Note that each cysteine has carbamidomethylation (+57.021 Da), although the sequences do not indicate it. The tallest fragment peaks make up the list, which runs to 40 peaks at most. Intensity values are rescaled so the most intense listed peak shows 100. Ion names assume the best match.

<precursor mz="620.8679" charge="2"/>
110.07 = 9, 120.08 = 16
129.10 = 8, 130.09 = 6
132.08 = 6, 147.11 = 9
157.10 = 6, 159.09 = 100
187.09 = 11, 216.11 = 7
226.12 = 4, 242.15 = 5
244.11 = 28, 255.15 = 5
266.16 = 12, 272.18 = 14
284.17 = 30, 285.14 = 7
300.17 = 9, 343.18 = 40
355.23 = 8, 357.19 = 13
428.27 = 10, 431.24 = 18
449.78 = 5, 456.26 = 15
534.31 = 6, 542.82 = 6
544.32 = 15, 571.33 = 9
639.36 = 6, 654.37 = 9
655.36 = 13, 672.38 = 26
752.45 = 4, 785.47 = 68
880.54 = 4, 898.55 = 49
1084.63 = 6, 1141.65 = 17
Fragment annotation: 110.07 H immonium; 120.08 F immonium; 129.10 a2; 130.09 y1-NH3; 147.11 y1; 157.10 b2; 159.09 W immonium; 216.11 internal GW-CO; 242.15 internal IQ; 244.11 internal GW; 266.16 y2-H2O; 272.18 internal WL-CO; 284.17 y2; 285.14 internal FH; 300.17 internal WL; 343.18 b3; 355.23 internal LIQ; 357.19 internal GWL; 428.27 a4; 431.24 y3; 449.78 y7^2; 456.26 b4; 534.31 y8-NH3^2; 542.82 y8^2; 544.32 y4; 571.33 y9^2; 655.36 y5-NH3; 672.38 y5; 785.47 y6; 898.55 y7; 1084.63 y8; 1141.65 y9
Top candidate: VGWLIQLFHK (0.99)
PTMs: none
Monoisotopic mass: 1239.7128 Da
Precursor mass error: +6.8 ppm
Protein match: Bactericidal permeability-increasing protein (BPI, P17213)
Residues: 182-191
Protein's organism: Homo sapiens
Neutral mass: 1239.721 Da
Residues the ladder does not order: none

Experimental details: Species sampled: Homo sapiens. Experimental condition: material: stimulated saliva; extract: LysC and trypsin digest; method: nano-LC C18 reversed phase, Q Exactive HF, top12 DDA HCD. The proteins underwent trypsin digestion. The data were collected using HCD fragmentation.